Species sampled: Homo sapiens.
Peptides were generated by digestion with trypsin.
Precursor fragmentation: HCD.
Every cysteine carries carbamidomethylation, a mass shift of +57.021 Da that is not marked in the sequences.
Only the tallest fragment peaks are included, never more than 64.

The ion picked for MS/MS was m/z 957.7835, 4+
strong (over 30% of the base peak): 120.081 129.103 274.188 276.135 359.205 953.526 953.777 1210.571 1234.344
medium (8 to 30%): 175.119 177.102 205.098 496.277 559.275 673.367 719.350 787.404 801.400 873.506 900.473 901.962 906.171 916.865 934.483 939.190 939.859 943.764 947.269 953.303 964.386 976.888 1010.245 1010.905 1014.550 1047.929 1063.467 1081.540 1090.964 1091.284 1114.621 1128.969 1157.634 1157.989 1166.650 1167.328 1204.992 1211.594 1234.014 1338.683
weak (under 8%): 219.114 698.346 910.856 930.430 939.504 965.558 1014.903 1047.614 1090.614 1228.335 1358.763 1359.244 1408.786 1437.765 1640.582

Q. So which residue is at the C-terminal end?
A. Arginine, i.e. R.

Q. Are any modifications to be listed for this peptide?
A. No modifications to list.

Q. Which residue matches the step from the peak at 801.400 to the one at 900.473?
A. Spacing 99.073 -> valine (V), residue mass 99.068.

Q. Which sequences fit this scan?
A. KSDIDEIVLVGGSTRIPKIQQLVKEFFNGKEPSR (confidence 0.99)

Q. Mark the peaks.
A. 953.777 [precursor-NH3⁴⁺ iso1], 1234.344 [y33³⁺ iso1], 953.526 [precursor-NH3⁴⁺], 120.081 [immonium F], 1210.571 [y10], 359.205 [y3], 1234.014 [y33³⁺], 1081.540 [y9], 1338.683 [y11], 175.119 [y1], 900.473 [b8], 787.404 [y7], 934.483 [y8], 1166.650 [y31³⁺], 1128.969 [y30³⁺], 939.190 [y25³⁺], 976.888 [y26³⁺], 559.275 [b5], 1204.992 [y32³⁺], 801.400 [b7], 673.367 [y6], 873.506 [b24³⁺], 906.171 [y24³⁺], 965.558 [b26³⁺], 1437.765 [y12], 1090.614 [y29³⁺], 1047.614 [y28³⁺], 1358.763 [y24²⁺]

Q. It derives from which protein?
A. Endoplasmic reticulum chaperone BiP (HSPA5, P11021), residues 353 to 386.

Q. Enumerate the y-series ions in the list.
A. y1, y3, y6, y7, y8, y9, y10, y11, y12, y24, y25, y26, y28, y29, y30, y31, y32 and y33.